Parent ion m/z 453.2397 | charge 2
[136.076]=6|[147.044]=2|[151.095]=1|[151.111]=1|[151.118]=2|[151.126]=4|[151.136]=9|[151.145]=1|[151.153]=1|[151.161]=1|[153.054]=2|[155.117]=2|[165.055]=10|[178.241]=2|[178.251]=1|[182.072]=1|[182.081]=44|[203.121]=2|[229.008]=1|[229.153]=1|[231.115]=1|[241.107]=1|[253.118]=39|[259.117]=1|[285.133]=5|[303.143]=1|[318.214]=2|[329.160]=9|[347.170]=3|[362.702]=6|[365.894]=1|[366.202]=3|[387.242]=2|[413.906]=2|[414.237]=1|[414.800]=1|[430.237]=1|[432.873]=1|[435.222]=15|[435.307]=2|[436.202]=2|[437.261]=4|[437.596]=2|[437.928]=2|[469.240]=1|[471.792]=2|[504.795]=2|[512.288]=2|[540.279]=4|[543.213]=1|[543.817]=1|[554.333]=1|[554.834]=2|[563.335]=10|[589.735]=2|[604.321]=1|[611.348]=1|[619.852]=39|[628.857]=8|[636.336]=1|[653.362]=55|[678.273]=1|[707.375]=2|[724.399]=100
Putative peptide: VPASNAIAY
Probability: 0.99
Runners-up: -
Molecular formula: C41H64N10O13; Calculated mass: 904.4654 Da; Cleavages seen: 4 of 8; Protein: DENN domain-containing protein 4C (DENND4C, Q5VZ89); Position in protein: 199-207; Observed mass: 904.465 Da
Annotation: 136.076 imm. Y, 182.081 y1, 253.118 y2, 366.202 y3, 469.240 b5, 540.279 b6, 636.336 b7-NH3, 653.362 b7, 707.375 b8-NH3, 724.399 b8

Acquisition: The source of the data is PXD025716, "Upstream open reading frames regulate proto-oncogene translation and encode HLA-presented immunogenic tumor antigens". The sample was taken from Homo sapiens. Experimental condition: material: CD34-enriched hematopoietic progenitor cells from mobilized blood; clinical group: benign (no hematological malignancy); extract: HLA class I peptides (W6/32 immunoaffinity); method: nano-LC-MS/MS, Orbitrap Fusion Lumos, CID, positive. No digest: the peptides were measured without adding a protease. Frag. method: CID.